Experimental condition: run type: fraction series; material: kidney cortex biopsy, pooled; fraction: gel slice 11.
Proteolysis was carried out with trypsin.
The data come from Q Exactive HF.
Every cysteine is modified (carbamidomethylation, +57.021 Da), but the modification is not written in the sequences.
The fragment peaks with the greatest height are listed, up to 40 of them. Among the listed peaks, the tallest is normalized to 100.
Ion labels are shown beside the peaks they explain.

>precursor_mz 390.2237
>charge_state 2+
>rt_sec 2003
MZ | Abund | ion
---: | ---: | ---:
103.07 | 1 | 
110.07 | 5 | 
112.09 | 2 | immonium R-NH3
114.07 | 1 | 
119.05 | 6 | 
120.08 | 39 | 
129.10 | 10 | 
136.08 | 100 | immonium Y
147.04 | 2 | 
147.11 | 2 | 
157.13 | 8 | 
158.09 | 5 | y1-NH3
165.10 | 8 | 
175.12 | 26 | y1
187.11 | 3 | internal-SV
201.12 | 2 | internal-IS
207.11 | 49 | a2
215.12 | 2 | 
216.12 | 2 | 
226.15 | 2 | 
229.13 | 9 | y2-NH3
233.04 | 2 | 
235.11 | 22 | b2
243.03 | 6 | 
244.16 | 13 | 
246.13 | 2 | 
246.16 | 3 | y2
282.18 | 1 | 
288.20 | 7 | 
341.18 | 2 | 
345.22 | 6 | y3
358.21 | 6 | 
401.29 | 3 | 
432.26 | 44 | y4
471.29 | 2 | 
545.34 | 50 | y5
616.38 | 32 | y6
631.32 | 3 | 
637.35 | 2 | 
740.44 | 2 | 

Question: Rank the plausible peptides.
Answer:
1. YAISVAR: firm

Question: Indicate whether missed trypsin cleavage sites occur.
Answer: It has none.

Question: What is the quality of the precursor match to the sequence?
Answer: The calculated m/z is 390.2241, so the error is -1.1 ppm.